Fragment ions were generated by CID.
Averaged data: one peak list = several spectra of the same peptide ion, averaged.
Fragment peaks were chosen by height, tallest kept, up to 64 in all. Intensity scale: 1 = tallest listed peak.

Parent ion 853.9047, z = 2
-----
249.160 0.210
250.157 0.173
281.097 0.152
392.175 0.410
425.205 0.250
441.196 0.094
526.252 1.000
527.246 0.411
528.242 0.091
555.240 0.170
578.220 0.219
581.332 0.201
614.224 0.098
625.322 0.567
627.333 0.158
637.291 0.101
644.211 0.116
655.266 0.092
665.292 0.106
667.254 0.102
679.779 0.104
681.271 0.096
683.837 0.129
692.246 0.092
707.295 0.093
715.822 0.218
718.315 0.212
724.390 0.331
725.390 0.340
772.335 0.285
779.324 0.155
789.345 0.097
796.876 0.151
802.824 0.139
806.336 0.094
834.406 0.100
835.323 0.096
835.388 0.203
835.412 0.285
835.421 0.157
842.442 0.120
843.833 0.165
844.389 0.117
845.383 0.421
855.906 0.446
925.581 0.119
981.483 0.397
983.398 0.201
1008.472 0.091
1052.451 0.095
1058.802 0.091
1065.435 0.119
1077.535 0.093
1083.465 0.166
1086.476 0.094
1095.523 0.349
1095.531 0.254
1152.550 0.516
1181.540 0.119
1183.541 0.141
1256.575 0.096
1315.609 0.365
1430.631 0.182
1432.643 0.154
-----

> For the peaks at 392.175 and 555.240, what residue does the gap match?
Spacing 163.065 -> tyrosine (Y), residue mass 163.063.

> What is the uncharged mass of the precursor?
A neutral mass of 1705.795 Da follows from (m/z − 1.00728) × 2.

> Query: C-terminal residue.
It is arginine (R).

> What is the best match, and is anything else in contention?
YIDYGNQEVVTYSR
Reliability: confident

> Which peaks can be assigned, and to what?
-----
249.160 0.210 a2
250.157 0.173 unassigned
281.097 0.152 unassigned
392.175 0.410 b3
425.205 0.250 y3
441.196 0.094 unassigned
526.252 1.000 y4
527.246 0.411 a4
528.242 0.091 a4 13C
555.240 0.170 b4
578.220 0.219 unassigned
581.332 0.201 unassigned
614.224 0.098 unassigned
625.322 0.567 y5
627.333 0.158 unassigned
637.291 0.101 unassigned
644.211 0.116 unassigned
655.266 0.092 unassigned
665.292 0.106 unassigned
667.254 0.102 unassigned
679.779 0.104 unassigned
681.271 0.096 unassigned
683.837 0.129 unassigned
692.246 0.092 unassigned
707.295 0.093 y12-NH3 2+
715.822 0.218 y12 2+
718.315 0.212 unassigned
724.390 0.331 y6
725.390 0.340 unassigned
772.335 0.285 unassigned
779.324 0.155 unassigned
789.345 0.097 unassigned
796.876 0.151 unassigned
802.824 0.139 unassigned
806.336 0.094 unassigned
834.406 0.100 unassigned
835.323 0.096 unassigned
835.388 0.203 unassigned
835.412 0.285 unassigned
835.421 0.157 y7-H2O
842.442 0.120 unassigned
843.833 0.165 unassigned
844.389 0.117 unassigned
845.383 0.421 precursor-NH3 2+
855.906 0.446 unassigned
925.581 0.119 unassigned
981.483 0.397 y8
983.398 0.201 b8
1008.472 0.091 unassigned
1052.451 0.095 unassigned
1058.802 0.091 unassigned
1065.435 0.119 b9-NH3
1077.535 0.093 y9-H2O
1083.465 0.166 unassigned
1086.476 0.094 unassigned
1095.523 0.349 unassigned
1095.531 0.254 y9
1152.550 0.516 y10
1181.540 0.119 b10
1183.541 0.141 unassigned
1256.575 0.096 unassigned
1315.609 0.365 y11
1430.631 0.182 y12
1432.643 0.154 unassigned
-----

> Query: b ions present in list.
b3, b4, b8 and b10.

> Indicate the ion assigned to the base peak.
The peak at m/z 526.252 belongs to y4, i.e. the last 4 residues (TYSR), charge 1+.

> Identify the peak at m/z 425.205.
m/z 425.205 is identified as y3, representing the last 3 residues (YSR), charge 1+.